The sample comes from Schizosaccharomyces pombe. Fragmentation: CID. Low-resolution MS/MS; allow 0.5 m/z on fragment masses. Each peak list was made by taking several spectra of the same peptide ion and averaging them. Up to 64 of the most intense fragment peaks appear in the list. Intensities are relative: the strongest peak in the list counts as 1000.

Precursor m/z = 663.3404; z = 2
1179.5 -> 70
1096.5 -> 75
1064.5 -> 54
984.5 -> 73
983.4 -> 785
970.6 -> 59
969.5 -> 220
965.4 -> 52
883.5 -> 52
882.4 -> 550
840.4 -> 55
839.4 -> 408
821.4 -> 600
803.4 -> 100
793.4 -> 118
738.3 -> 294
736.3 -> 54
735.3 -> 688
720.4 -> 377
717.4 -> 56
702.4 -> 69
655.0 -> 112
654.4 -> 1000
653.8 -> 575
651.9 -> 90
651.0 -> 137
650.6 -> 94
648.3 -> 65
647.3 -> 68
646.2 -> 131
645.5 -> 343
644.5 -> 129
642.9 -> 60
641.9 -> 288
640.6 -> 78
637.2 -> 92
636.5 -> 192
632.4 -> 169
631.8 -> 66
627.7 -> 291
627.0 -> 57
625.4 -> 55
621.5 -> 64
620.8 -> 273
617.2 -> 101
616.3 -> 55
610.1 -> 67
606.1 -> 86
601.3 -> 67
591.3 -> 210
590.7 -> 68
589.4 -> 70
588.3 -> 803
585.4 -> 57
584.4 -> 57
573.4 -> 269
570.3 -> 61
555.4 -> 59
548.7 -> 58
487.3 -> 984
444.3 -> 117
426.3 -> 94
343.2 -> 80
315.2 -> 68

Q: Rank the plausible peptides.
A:
1. GTAITFFTPQDK | 0.99

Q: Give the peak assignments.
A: 654.4: p-H2O 2+, 487.3: y4, 588.3: y5, 983.4: y8, 735.3: y6, 821.4: b8-H2O, 882.4: y7, 839.4: b8, 720.4: b7-H2O, 738.3: b7, 591.3: b6, 444.3: b5, 426.3: b5-H2O, 343.2: b4, 1096.5: y9, 984.5: y8 M+1, 1179.5: b11, 589.4: y5 M+1, 315.2: a4, 570.3: y5-H2O, 548.7: y9 2+, 584.4: y10 2+, 717.4: y6-H2O, 840.4: b8 M+1, 1064.5: b10, 736.3: y6 M+1, 883.5: y7 M+1, 965.4: y8-H2O

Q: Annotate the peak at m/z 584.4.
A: You are looking at y10 2+ at m/z 584.4, which corresponds to the last 10 residues (AITFFTPQDK), charge 2+.

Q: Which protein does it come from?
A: ATP-dependent RNA helicase dbp3 (dbp3, Q10202), residues 514 to 525.

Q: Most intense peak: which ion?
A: m/z: 654.4 | Ion: p-H2O 2+ | Description: the whole peptide after loss of water